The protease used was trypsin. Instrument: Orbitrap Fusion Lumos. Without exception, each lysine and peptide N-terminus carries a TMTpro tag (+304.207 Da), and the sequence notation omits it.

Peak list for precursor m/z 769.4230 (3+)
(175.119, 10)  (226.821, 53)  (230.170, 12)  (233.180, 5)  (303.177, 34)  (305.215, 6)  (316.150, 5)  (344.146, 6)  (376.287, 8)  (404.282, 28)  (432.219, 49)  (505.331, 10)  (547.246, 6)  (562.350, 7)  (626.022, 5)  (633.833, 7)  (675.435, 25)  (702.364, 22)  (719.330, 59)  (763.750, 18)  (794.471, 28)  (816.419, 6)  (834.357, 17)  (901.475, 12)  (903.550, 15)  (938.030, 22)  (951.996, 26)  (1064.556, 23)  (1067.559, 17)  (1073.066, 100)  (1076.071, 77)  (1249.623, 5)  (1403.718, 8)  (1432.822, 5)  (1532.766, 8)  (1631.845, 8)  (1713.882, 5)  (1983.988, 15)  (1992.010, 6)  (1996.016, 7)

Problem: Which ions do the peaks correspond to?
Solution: {"175.119": "y1 +R", "303.177": "y2 +Q", "432.219": "y3 +E", "547.246": "y4 +D", "719.330": "y6 +AT", "834.357": "y7 +D", "633.833": "y8²⁺ +K", "1403.718": "y9 +H", "702.364": "y9²⁺", "1532.766": "y10 +E", "816.419": "y11²⁺ +V", "901.475": "y13²⁺ +GI", "951.996": "y14²⁺ +T", "404.282": "b1 +V", "505.331": "b2 +T", "562.350": "b3 +G", "675.435": "b4 +I", "903.550": "b6 +VE", "794.471": "b9²⁺ +HKD", "938.030": "b12²⁺ +ATD", "1249.623": "y8-NH3", "376.287": "a1", "763.750": "prec-NH3³⁺", "305.215": "intact tag"}

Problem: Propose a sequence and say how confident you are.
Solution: VTGIVEHKDATDEQR [99%]

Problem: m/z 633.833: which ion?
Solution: The peak at m/z 633.833 is the ion y8²⁺, which here means the last 8 residues (KDATDEQR), charge 2+.

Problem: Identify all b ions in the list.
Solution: b1, b2, b3, b4, b6, b9 and b12.